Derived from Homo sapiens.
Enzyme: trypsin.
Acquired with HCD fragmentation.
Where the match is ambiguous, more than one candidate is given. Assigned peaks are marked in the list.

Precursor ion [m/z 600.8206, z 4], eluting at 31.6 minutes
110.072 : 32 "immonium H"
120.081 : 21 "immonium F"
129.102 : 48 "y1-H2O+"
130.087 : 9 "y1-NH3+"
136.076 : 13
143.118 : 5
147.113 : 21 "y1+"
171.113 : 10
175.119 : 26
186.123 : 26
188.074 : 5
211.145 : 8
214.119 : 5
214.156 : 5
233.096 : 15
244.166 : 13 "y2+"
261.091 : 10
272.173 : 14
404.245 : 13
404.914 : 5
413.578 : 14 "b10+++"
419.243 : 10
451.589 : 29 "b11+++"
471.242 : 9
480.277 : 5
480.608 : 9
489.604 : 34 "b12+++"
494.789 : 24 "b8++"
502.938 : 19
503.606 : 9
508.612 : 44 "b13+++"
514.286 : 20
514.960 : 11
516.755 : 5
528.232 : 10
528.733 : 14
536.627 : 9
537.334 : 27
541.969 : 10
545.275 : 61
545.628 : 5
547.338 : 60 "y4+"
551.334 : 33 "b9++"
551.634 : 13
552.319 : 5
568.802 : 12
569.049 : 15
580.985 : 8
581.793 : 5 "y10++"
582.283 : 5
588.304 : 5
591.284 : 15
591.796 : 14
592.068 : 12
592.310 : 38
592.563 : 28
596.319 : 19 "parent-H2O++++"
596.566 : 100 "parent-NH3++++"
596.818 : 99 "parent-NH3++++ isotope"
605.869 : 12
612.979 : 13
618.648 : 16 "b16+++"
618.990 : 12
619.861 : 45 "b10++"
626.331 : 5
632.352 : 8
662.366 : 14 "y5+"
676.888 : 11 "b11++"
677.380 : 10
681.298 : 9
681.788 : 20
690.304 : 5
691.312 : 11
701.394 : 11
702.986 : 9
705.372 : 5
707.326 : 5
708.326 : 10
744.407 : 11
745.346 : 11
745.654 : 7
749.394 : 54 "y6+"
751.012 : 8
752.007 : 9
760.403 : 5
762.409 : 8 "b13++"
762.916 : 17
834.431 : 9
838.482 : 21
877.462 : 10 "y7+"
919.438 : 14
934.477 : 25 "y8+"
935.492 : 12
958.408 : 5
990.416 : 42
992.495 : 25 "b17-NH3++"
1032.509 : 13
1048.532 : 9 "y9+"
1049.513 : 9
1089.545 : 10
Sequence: RLLRFSSQIHNNGQSDFRPK
Match confidence: 0.99
Close rivals: none found
Error: -1.6 ppm; Matched intensity: 48%; Cleavages seen: 11 of 19; Precursor neutral mass: 2399.253 Da; Order not fixed by the main ion series: R1-Q8, F17-R18